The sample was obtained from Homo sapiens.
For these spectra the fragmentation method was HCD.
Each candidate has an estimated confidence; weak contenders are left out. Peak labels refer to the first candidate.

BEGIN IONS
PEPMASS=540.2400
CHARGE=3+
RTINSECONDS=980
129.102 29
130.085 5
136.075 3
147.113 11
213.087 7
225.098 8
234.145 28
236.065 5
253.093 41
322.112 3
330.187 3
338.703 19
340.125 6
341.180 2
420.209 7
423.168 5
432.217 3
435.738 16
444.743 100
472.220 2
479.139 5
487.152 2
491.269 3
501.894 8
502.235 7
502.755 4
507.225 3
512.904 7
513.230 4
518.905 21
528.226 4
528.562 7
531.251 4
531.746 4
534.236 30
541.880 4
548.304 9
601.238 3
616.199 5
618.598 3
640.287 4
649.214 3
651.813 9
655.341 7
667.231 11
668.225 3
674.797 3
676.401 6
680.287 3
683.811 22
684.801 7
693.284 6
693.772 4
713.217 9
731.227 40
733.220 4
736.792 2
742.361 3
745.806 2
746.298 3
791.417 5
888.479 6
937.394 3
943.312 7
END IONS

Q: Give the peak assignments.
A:
- 444.74: y8^2
- 253.09: b2
- 731.23: b6
- 534.24: precursor-18^3
- 129.10: y1-18
- 234.15: y2
- 683.81: y12^2
- 518.91: precursor-64^3
- 338.70: y6^2
- 435.74: y8-18^2
- 147.11: y1
- 667.23: b6-64
- 548.30: y5
- 713.22: b6-18
- 651.81: y12-64^2
- 501.89: y13^3
- 225.10: a2
- 420.21: y4
- 655.34: internal PDKKGE
- 213.09: internal DP
- 943.31: b8
- 693.28: b12^2
- 340.13: b3
- 676.40: y6
- 888.48: y8
- 616.20: b5
- 130.09: y1-17
- 330.19: y6-17^2
- 322.11: b3-18
- 341.18: internal PDK

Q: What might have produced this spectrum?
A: DHSM(ox)EDPDKKGESK, 0.99